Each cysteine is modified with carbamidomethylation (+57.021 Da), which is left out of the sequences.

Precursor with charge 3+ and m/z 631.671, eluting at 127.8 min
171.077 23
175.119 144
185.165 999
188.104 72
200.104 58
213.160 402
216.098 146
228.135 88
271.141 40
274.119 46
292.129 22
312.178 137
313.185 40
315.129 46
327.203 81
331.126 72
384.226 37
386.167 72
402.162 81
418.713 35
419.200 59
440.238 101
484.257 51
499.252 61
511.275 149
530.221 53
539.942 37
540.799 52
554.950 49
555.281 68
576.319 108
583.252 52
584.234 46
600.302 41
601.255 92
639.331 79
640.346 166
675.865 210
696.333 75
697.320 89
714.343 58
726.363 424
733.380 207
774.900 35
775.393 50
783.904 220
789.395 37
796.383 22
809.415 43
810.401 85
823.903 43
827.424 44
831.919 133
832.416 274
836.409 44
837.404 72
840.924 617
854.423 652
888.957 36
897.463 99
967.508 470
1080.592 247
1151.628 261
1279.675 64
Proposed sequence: VLNTDAQALIQSQAQHR [confident]
Chemical formula: C79H133N27O27 | Calculated monoisotopic mass: 1891.9864 Da | Bonds covered: 16 of 16 | Precursor neutral mass: 1891.991 Da | Order taken from the database: none
What each peak is: y(1) 175.119, a(2) 185.165, internal NT-CO 188.104, internal AQ 200.104, b(2) 213.160, internal NT 216.098, internal LN 228.135, internal AQA 271.141, y(2) 312.178, internal QAL 313.185, internal DAQ 315.129, b(3) 327.203, internal NTD 331.126, internal AQAL 384.226, internal DAQA 386.167, internal NTDA 402.162, y(7)-H2O^2+ 418.713, y(7)-NH3^2+ 419.200, y(3) 440.238, y(8)^2+ 484.257, y(4) 511.275, y(9)^2+ 540.799, y(10)^2+ 576.319, y(5) 639.331, y(11)^2+ 640.346, y(12)^2+ 675.865, y(6) 726.363, y(13)^2+ 733.380, y(14)-H2O^2+ 774.900, y(14)-NH3^2+ 775.393, y(14)^2+ 783.904, b(8)-NH3 796.383, y(15)-H2O^2+ 831.919, y(15)-NH3^2+ 832.416, y(7)-H2O 836.409, y(7)-NH3 837.404, y(15)^2+ 840.924, y(7) 854.423, y(16)-NH3^2+ 888.957, y(16)^2+ 897.463, y(8) 967.508, y(9) 1080.592, y(10) 1151.628

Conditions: Conditions of this sample: organism: Synechococcus; treatment: cyanophage infection. The proteins were cleaved with trypsin. The mass spectrometer used was Q Exactive, with HCD as the fragmentation method.